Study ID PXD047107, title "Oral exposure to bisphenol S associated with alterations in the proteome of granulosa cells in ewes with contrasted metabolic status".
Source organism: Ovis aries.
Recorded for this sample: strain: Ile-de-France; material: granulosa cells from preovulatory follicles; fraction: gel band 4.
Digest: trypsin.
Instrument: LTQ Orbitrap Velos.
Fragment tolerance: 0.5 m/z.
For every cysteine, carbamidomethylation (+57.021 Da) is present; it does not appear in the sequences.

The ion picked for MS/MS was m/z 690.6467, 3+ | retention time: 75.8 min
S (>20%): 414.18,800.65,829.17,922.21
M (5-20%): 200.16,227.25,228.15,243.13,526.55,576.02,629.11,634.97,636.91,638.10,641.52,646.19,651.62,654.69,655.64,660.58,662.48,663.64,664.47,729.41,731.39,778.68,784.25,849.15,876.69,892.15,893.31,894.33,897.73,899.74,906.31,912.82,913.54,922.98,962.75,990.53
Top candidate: NIGWGTDQGIGGFGEEPGIK + a calcium ion in place of two protons (+37.947 Da) (site open), probability 40%; else something else, probability 60%
Measured neutral mass: 2068.918 Da
Interpreted peaks: 200.16 = a2 | 228.15 = b2 | 243.13 = y2-NH3 | 414.18 = y4 | 629.11 = b6 | 662.48 = b13-H2O++ | 729.41 = y7 | 800.65 = y16++ | 829.17 = b16++ | 893.31 = y17++ or b8-NH3 | 906.31 = b18++ | 922.21 = y18++ | 962.75 = b19++ | 990.53 = y10